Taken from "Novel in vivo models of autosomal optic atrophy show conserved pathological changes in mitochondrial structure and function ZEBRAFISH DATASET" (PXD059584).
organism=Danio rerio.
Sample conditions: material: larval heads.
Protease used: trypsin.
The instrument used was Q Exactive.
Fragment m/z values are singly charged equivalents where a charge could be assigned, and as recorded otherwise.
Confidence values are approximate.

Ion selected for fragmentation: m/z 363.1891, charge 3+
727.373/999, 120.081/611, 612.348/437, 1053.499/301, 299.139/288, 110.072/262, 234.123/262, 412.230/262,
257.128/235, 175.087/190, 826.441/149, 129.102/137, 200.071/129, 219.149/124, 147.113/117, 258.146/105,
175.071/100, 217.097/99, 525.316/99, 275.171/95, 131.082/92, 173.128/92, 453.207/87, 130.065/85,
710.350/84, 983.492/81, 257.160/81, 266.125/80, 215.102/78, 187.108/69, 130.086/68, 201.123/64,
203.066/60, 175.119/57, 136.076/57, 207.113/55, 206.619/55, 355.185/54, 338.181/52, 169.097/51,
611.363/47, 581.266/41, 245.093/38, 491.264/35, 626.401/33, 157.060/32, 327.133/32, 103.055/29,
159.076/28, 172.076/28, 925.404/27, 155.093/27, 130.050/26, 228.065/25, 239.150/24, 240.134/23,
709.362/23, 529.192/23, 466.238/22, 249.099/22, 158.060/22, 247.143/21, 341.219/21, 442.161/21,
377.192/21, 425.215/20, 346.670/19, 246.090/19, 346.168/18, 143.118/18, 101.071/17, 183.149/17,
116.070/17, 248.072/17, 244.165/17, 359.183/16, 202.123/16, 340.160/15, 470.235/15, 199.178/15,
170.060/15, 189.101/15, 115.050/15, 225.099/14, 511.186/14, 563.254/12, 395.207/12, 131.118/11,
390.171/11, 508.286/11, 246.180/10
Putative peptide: NFVDSLHQK
Match confidence: very high, 99%
PTMs: none
Chemical formula: C48H74N14O15
Protein: Staphylococcal nuclease domain-containing protein 1 (snd1, Q7ZT42)
Location: 186-194
Species: Danio rerio
Order taken from the database: N1-F2
Fragment ions:
101.071  immonium Q
110.072  immonium H
120.081  immonium F
129.102  y1-H2O
130.086  y1-NH3
147.113  y1
173.128  internal-SL-CO
175.071  internal-DS-CO
187.108  internal-VD-CO
201.123  internal-SL
203.066  internal-DS
206.619  y3^2+
215.102  internal-VD
219.149  internal-FV-CO
234.123  a2
245.093  b2-NH3
247.143  internal-FV
257.160  y2-H2O
258.146  y2-NH3
266.125  internal-HQ
275.171  y2
338.181  internal-SLH
355.185  y6-H2O^2+
395.207  y3-NH3
412.230  y3
453.207  internal-DSLH
466.238  internal-SLHQ
508.286  y4-NH3
525.316  y4
612.348  y5
709.362  y6-H2O
710.350  y6-NH3
727.373  y6
826.441  y7